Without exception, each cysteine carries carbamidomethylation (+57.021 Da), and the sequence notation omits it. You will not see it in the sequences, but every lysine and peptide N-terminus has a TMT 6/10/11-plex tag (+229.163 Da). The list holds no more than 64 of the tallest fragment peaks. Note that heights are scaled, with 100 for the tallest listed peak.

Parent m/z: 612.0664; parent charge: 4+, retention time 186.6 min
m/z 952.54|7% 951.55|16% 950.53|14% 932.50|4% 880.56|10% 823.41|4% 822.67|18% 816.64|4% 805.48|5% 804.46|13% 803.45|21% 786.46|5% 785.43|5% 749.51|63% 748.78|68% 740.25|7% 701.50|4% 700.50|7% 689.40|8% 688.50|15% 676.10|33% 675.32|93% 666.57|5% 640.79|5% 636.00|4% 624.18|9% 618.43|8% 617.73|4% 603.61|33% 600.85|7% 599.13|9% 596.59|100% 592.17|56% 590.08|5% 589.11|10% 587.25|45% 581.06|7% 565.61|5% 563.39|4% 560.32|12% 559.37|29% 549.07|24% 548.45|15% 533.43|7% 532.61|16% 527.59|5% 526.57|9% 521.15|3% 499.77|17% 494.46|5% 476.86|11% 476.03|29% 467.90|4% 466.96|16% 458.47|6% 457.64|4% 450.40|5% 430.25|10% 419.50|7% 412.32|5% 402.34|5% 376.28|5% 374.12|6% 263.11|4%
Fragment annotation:
- 402.34: a2
- 412.32: b2-H2O
- 430.25: b2
- 476.03: y7++ or b6++
- 532.61: y8++
- 548.45: y13+++
- 559.37: b3
- 560.32: b3 13C
- 563.39: y4
- 589.11: y9++
- 675.32: y11++
- 688.50: b4
- 689.40: b4 13C
- 700.50: y5
- 701.50: y5 13C
- 748.78: y12++ or b11++
- 785.43: b5-H2O
- 803.45: b5
- 804.46: b5 13C
- 950.53: y7
Potential peptides:
1) SLEEDM(+15.99)FDGLILHHLFQR | 0.99
Modifications: oxidation on M6
Calculated monoisotopic mass: 2444.2361 Da
Error: +0.2 ppm
Explained intensity: 39%
Cleavages seen: 10 of 17
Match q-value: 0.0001
Taxon: Homo sapiens
Measured neutral mass: 2444.236 Da
Order not fixed by the main ion series: S1-L2, M6-F7, D8-G9, L12-H13, L15-R18

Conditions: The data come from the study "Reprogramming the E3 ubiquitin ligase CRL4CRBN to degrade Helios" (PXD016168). organism=Homo sapiens. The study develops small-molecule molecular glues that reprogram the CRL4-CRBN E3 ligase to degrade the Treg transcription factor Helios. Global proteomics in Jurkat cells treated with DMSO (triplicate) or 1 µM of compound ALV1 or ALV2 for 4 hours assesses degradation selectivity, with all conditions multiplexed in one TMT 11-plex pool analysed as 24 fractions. The sample: run type: fraction series; strain: Jurkat; material: cells; health: T-cell acute lymphoblastic leukemia cell line; time: 4 hours; tmt channels: vehicle (DMSO) x3, ALV1 1 µM, ALV2 1 µM; fraction: 21. Proteins were cut into peptides with trypsin. Fragmentation: CID; instrument: Orbitrap Fusion Lumos. Low-resolution MS/MS; allow 0.5 m/z on fragment masses.